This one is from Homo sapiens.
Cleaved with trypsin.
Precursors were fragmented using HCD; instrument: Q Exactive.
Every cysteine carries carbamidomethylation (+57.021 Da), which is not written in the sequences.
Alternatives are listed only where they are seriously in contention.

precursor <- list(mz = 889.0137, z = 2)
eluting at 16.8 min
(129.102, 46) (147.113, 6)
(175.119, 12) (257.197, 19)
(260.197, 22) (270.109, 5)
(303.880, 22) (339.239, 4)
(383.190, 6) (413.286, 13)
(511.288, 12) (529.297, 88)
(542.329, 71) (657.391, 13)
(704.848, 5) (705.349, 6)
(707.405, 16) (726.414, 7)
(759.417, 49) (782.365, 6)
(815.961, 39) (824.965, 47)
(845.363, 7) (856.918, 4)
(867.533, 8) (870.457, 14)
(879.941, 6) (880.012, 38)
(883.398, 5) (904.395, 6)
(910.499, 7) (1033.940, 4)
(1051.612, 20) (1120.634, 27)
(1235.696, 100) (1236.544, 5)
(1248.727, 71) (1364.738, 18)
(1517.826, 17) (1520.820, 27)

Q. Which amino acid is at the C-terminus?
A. It is lysine (K).

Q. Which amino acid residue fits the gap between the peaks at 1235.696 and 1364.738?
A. Here the gap is 129.042, a match for glutamate (E) with its residue mass of 129.043.

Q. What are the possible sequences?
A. KKGVEPSPSPIKPGDIK
Confidence: 99%

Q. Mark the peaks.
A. {"147.113": "y1", "260.197": "y2", "529.297": "y5", "657.391": "y6", "867.533": "y8", "1051.612": "y10", "1235.696": "y12", "1364.738": "y13", "1520.820": "y15", "824.965": "y16²⁺", "257.197": "b2", "413.286": "b4", "542.329": "b5", "726.414": "b7", "910.499": "b9", "1120.634": "b11", "1248.727": "b12", "1517.826": "b15", "759.417": "b15²⁺", "815.961": "b16²⁺", "129.102": "y1-H2O", "511.288": "y5-H2O", "880.012": "prec-H2O²⁺", "270.109": "internal-PGD", "339.239": "internal-PIK", "383.190": "internal-GVEP"}

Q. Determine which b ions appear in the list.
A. b2, b4, b5, b7, b9, b11, b12, b15 and b16.

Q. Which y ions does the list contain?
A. y1, y2, y5, y6, y8, y10, y12, y13, y15 and y16.

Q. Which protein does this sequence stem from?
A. Ubiquitin recognition factor in ER-associated degradation protein 1 (UFD1, Q92890), residues 239 to 255.

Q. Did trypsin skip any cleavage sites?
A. Yes: after K1 and K2 (2 in all).